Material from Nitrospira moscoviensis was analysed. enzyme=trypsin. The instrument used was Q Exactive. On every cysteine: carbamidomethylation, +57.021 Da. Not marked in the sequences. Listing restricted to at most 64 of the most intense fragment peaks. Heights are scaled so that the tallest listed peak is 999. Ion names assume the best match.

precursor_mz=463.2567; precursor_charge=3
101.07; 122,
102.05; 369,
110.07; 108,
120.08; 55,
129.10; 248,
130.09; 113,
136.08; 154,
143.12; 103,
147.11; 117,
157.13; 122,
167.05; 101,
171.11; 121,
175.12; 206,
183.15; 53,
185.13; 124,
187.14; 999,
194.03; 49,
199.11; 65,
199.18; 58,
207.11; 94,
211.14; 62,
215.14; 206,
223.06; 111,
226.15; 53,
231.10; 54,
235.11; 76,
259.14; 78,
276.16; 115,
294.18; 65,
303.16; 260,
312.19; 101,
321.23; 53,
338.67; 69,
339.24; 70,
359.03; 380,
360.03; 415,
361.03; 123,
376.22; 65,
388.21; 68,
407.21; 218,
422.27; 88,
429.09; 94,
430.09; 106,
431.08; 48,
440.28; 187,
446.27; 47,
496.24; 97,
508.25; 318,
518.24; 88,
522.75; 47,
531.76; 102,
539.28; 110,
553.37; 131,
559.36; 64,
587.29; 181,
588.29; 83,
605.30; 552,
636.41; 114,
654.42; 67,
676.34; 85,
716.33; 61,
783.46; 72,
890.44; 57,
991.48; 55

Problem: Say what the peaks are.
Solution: {"102.05": "E immonium", "175.12": "y1", "226.15": "b2", "259.14": "y2-NH3", "276.16": "y2", "294.18": "PLT-H2O internal", "303.16": "y5^2", "312.19": "PLT internal", "321.23": "b3-H2O", "339.24": "b3", "388.21": "y10^3", "407.21": "y3", "422.27": "b4-H2O", "440.28": "b4", "508.25": "y4", "553.37": "b5", "587.29": "y5-H2O", "605.30": "y5", "636.41": "b6-H2O", "654.42": "b6", "716.33": "y6-H2O", "783.46": "b7"}

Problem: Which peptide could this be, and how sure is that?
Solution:
1) KPLTITEPTMTR, 0.99
Likely co-fragmented peptide: TLIATDVHYSAAK, charge 3, m/z 463.91; its peaks: y1 147.11, b2 215.14, y4 376.22, y5 539.28, y6 676.34, y9 991.48